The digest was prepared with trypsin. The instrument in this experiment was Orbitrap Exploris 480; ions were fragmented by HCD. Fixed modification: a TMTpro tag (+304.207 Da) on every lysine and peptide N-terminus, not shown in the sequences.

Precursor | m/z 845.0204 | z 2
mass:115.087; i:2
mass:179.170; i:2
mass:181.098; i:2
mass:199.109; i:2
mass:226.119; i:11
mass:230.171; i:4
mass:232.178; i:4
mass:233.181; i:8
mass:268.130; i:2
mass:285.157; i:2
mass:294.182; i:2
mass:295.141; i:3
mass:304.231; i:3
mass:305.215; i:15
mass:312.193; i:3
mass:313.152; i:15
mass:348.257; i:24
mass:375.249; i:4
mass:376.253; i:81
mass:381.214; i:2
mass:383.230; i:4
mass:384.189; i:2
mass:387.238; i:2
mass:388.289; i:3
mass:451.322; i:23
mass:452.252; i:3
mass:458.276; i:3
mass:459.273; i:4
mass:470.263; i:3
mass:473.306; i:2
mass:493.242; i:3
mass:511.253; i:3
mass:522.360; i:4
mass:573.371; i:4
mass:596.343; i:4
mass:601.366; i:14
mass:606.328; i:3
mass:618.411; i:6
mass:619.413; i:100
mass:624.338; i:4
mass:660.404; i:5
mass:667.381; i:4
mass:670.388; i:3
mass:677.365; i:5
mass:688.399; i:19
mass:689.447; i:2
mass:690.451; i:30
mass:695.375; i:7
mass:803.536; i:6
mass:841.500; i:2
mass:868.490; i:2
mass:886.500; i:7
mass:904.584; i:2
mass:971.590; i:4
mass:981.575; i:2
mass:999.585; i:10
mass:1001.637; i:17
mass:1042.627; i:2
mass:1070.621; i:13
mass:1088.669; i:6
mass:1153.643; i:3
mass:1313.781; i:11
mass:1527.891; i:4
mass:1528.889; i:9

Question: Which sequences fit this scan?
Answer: APQSPTLAPAK (confidence 0.99)

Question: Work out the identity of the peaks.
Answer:
- 619.41: y3
- 376.25: b1
- 690.45: y4
- 348.26: a1
- 451.32: y1
- 688.40: b4
- 1001.64: y7
- 305.22: whole tag
- 313.15: int. PQS
- 601.37: b3
- 1070.62: b8
- 226.12: int. PQ
- 1313.78: y10
- 999.59: b7
- 886.50: b6
- 1088.67: y8
- 803.54: y5
- 660.40: a4
- 971.59: a7
- 383.23: int. PTLA
- 522.36: y2
- 624.34: int. PQSPTL
- 573.37: a3
- 511.25: int. PQSPT
- 670.39: b4-H2O
- 312.19: int. PTL
- 295.14: int. PQS-H2O
- 904.58: y6
- 294.18: int. PTL-H2O
- 981.58: b7-H2O
- 868.49: b6-H2O
- 181.10: int. PT-H2O
- 473.31: b2
- 199.11: int. PT
- 1042.63: a8

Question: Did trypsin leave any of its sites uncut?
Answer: No missed sites.

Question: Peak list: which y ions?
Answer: y1, y2, y3, y4, y5, y6, y7, y8 and y10.